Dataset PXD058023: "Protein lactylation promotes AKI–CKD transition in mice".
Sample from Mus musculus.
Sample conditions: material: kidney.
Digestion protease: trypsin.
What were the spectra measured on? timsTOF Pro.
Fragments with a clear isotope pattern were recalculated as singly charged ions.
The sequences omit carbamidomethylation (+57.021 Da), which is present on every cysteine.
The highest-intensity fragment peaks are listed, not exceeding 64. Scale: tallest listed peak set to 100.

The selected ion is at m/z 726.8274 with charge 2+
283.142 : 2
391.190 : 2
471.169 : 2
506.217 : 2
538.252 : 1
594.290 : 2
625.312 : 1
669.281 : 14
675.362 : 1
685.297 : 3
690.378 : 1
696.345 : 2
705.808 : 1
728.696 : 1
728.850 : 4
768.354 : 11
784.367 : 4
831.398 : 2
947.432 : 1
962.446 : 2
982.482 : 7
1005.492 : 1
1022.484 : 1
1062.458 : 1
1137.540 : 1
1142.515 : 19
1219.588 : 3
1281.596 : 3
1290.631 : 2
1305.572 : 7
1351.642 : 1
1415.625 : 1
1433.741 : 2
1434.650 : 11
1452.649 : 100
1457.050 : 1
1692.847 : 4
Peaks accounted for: y3 +TDR 391.19, y4 +D 506.22, y5 +Y 669.28, y6 +V 768.35, y7 +K(+86.04) 982.48, y8 +C 1142.52, y9 +Y 1305.57, b3 +FYC 471.17, b4 +K(+86.04) 685.30, b5 +V 784.37, b6 +Y 947.43, b7 +D 1062.46, a2 283.14, precursor 1452.65
Ranking:
1. FYCK(+86.04)VYDTDR: 90%
Elemental formula: C65H93N15O21S; Explained intensity: 78%; Cleavages seen: 7 of 9; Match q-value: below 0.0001; Protein: Interferon-induced protein with tetratricopeptide repeats 2 (Ifit2, Q64112); Location: 253-262; Order not fixed by the main ion series: T8-R10